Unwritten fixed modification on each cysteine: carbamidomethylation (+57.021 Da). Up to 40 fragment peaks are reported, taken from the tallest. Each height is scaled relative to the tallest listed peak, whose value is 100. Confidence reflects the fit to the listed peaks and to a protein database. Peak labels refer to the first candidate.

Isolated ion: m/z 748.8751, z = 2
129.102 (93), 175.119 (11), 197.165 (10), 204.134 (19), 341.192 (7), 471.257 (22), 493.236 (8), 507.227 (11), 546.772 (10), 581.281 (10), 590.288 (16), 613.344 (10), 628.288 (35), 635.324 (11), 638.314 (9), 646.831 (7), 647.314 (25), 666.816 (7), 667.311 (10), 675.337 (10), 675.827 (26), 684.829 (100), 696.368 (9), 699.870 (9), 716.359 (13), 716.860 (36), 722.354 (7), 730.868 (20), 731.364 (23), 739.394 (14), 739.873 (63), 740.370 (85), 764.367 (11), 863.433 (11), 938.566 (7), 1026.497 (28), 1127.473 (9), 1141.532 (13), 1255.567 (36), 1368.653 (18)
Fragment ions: {"y(2) +GK": 204.13, "y(3) +H": 341.19, "y(6) +KGS": 613.34, "y(7) +E[Cation:Na]": 764.37, "y(8) +V": 863.43, "y(9) +Y": 1026.50, "y(10) +D": 1141.53, "y(11) +N": 1255.57, "y(11)(2+)": 628.29, "y(12) +I": 1368.65, "y(12)(2+)": 684.83, "b(4)": 471.26, "b(11)(2+)": 647.31, "b(12)(2+) +G": 675.83, "y(1)-H2O": 129.10, "b(6)-NH3": 716.36, "b(11)-H2O(2+)": 638.31, "b(12)-H2O(2+)": 666.82, "b(12)-NH3(2+)": 667.31, "precursor-H2O(2+)": 739.87, "precursor-NH3(2+)": 740.37}
Interpretation: KINDYVEKGSHGK plus a sodium ion in place of a proton (+21.982 Da), site not determined [0.90]
From protein: Alpha-1-antiproteinase (SERPINA1, P34955)
Position in protein: 178-190
Organism: Bos taurus
Neutral mass: 1495.736 Da

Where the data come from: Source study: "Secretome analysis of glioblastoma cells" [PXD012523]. The origin of the sample is Homo sapiens. Recorded for this sample: strain: LN308 glioblastoma cell line; material: conditioned medium (secretome); medium: serum-free DMEM; extract: ethanol-precipitated proteins, tryptic digest. Proteolysis: trypsin. MS2 spectra: HCD, acquired on Q Exactive.